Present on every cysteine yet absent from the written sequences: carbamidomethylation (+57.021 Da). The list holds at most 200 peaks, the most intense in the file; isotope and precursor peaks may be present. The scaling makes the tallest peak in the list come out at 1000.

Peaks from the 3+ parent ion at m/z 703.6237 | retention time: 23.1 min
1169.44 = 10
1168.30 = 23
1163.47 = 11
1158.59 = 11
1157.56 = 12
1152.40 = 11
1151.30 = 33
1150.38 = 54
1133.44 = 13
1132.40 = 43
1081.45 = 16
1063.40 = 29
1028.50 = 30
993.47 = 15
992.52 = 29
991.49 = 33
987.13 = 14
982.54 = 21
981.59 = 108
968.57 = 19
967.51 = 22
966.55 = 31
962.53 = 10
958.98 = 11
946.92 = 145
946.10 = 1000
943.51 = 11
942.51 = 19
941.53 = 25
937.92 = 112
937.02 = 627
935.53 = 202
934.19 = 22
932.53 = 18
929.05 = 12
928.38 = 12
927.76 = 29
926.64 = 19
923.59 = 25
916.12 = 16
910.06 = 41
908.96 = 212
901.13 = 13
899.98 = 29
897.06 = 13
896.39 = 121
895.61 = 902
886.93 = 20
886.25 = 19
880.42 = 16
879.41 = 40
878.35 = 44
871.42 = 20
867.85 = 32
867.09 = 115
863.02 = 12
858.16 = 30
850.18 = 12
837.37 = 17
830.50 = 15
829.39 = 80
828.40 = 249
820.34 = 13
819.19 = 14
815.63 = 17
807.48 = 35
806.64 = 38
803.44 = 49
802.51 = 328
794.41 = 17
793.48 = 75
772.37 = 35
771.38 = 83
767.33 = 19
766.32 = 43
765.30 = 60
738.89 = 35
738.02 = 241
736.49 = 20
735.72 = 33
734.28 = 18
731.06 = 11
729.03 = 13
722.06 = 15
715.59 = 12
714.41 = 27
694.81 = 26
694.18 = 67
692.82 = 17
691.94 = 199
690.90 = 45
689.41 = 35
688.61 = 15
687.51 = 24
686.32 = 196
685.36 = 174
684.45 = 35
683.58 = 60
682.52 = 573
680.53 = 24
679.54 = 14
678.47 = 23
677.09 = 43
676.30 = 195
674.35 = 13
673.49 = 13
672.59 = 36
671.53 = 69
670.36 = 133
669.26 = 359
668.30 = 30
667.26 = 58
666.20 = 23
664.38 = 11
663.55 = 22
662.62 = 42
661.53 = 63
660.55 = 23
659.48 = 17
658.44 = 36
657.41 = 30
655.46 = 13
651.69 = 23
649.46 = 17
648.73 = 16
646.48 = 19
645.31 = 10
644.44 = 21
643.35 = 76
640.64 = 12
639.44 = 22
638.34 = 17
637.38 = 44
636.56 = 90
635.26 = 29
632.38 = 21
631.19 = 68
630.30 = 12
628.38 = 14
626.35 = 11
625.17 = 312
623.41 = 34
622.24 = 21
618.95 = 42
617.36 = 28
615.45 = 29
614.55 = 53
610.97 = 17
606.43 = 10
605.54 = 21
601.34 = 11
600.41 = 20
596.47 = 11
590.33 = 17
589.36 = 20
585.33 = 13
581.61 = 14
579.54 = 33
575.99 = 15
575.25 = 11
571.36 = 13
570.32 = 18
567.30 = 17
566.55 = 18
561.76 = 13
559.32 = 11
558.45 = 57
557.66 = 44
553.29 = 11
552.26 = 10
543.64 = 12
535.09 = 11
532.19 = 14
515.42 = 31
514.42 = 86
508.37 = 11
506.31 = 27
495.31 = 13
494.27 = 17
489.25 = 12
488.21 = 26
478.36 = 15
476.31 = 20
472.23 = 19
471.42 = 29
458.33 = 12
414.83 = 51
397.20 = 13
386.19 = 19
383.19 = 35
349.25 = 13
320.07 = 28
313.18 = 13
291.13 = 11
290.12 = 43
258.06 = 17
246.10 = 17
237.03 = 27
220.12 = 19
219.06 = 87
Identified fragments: b_2 (219.06) | b_3 (320.07) | y_3 (383.19) | y_4 (514.42) | y_4+i (515.42) | y_18-H2O^3 or y_5-H2O (625.17) | b_6 (635.26) | y_12^2 (636.56) | y_5 (643.35) | y_5+i (644.44) | y_13-H2O^2 (685.36) | y_6 (714.41) | y_6+i (715.59) | y_14^2 (738.02) | y_7 (771.38) | y_7+i (772.37) | y_15^2 (802.51) | y_8 (828.40) | y_8+i (829.39) | y_16^2 (867.09) | y_17^2 (895.61) | y_18-H2O^2 (937.02) | y_9 (941.53) | y_9+i (942.51) | y_18^2 (946.10) | y_19^2 (981.59) | y_10 (1028.50)
Assignment: M(ox)ATGEESDDESLGGAEMHAR
Confidence in the match: 99%
Also possible: none in contention
PTMs: oxidation on M1
Molecular formula: C81H129N25O37S2
Precursor mass error: +3.3 ppm
Cleavages seen: 15 of 19
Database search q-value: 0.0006
From protein: Probable biotin-dependent acyl-coenzyme A carboxylase beta2 subunit (accD2, O86318)
Location: 214-233
Organism: Mycobacterium tuberculosis
Order not shown by the fragments: S7-D8, D9-E10, H18-R20

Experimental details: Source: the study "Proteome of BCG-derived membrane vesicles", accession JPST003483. In terms of species, the sample is from Mycobacterium tuberculosis variant bovis BCG. Experimental condition: strain: BCG; material: membrane vesicles; extract: SDS-PAGE in-gel tryptic digest. Proteins were subjected to digestion with trypsin. The instrument in this experiment was LTQ Orbitrap Velos Pro. The fragment scans are low resolution (about ±0.5 m/z).